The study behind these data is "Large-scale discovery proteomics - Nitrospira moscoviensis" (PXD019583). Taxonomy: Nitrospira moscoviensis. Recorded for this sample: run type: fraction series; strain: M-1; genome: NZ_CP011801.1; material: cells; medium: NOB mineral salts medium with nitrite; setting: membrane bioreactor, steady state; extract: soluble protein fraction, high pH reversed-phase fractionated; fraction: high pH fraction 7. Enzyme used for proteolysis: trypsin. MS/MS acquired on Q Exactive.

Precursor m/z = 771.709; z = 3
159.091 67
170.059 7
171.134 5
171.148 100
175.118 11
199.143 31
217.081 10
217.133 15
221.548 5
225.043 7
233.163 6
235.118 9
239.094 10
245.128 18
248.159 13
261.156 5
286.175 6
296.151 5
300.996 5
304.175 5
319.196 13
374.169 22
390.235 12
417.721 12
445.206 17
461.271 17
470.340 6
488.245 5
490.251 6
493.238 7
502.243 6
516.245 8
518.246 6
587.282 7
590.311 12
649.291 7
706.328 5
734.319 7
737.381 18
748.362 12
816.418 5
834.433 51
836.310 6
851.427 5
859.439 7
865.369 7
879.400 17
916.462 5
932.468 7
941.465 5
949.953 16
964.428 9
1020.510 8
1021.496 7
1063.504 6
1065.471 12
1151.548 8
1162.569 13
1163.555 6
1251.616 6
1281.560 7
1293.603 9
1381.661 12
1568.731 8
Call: VVSEPPHWMVMWPFEAAATK [confident]
Modified residues: none
Formula: C109H157N25O27S2
Theoretical neutral mass: 2312.1122 Da
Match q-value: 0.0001
Protein match: Lipoprotein (NITMOv2_1899, A0A0K2GBS1)
Residues: 148-167
Taxon: Nitrospira moscoviensis
Measured neutral mass: 2312.105 Da
Assignments:
159.091 67 imm. W
170.059 7 n/a
171.134 5 n/a
171.148 100 a2
175.118 11 n/a
199.143 31 b2
217.081 10 SE internal
217.133 15 PF-CO internal
221.548 5 n/a
225.043 7 n/a
233.163 6 n/a
235.118 9 PH internal
239.094 10 n/a
245.128 18 PF internal
248.159 13 y2
261.156 5 n/a
286.175 6 b3
296.151 5 n/a
300.996 5 n/a
304.175 5 n/a
319.196 13 y3
374.169 22 PFE internal
390.235 12 y4
417.721 12 y8^2
445.206 17 PFEA internal
461.271 17 y5
470.340 6 n/a
488.245 5 n/a
490.251 6 n/a
493.238 7 n/a
502.243 6 y9-NH3^2
516.245 8 PFEAA internal
518.246 6 PPHW internal
587.282 7 PFEAAA internal
590.311 12 y6
649.291 7 PPHWM internal
706.328 5 n/a
734.319 7 n/a
737.381 18 y7
748.362 12 PPHWMV internal
816.418 5 y8-H2O
834.433 51 y8
836.310 6 n/a
851.427 5 n/a
859.439 7 n/a
865.369 7 n/a
879.400 17 n/a
916.462 5 n/a
932.468 7 b8
941.465 5 n/a
949.953 16 y16^2
964.428 9 n/a
1020.510 8 y9
1021.496 7 n/a
1063.504 6 b9
1065.471 12 n/a
1151.548 8 y10
1162.569 13 b10
1163.555 6 n/a
1251.616 6 n/a
1281.560 7 n/a
1293.603 9 b11
1381.661 12 y12
1568.731 8 n/a